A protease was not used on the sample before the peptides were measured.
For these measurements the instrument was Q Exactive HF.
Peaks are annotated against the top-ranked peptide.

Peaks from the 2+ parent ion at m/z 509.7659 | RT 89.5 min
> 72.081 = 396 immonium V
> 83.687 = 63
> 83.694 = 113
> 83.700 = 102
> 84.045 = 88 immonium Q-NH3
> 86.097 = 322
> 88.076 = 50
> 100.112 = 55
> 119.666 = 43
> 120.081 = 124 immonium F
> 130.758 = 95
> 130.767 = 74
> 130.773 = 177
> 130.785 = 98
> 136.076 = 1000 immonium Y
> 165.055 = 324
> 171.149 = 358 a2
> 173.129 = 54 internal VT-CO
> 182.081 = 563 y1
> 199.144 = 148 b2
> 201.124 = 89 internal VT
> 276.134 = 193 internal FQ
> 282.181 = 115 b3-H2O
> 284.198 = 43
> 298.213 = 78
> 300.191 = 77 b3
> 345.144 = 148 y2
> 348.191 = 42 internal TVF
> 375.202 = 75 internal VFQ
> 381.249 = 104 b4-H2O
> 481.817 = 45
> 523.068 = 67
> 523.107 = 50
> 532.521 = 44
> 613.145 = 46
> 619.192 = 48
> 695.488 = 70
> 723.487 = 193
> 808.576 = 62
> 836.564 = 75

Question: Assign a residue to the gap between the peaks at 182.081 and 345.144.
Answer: gap=163.063; residue=tyrosine (Y); residue mass=163.063

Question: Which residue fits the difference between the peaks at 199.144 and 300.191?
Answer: Taking the difference yields 101.047, in agreement with threonine (T), residue mass 101.048.

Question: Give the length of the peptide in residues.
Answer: A total of 8 residues.

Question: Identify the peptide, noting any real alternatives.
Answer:
1. VVTVFQYY (0.98)

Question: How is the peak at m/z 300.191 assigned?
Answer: m/z 300.191, ion b3, the first 3 residues (VVT), charge 1+.